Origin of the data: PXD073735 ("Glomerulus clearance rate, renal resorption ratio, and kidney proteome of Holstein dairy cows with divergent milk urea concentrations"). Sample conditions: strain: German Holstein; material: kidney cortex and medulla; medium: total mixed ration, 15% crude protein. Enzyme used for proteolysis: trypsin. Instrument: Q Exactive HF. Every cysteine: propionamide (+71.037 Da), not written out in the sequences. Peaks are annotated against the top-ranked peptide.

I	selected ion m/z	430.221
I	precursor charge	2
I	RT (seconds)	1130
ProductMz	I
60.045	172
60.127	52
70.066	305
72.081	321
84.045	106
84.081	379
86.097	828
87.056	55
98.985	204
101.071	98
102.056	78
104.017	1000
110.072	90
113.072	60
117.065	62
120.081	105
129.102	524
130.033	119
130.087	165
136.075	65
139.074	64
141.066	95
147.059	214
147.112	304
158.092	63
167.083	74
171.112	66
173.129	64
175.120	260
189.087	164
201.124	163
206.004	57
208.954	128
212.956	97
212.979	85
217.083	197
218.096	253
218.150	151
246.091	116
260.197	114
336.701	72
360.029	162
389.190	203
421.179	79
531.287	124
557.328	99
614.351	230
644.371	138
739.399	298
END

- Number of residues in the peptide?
  Length: 8 residues.

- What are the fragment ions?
  y1	147.11
y2	260.20
y5	557.33
y6	614.35
b2	246.09
y1-H2O	129.10
y1-NH3	130.09
a1	147.06
a2	218.10
immonium P	70.07
immonium E-H2O	84.05
immonium K-NH3	84.08
immonium L/I	86.10
immonium E	102.06

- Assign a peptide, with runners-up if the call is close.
  CAGPEALK (0.95)

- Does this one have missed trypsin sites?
  It has none.

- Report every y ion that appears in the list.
  y1, y2, y5 and y6.

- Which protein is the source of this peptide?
  Leucine rich alpha-2-glycoprotein 1 (LRG1, A0AAA9TBW3), residues 341 to 348.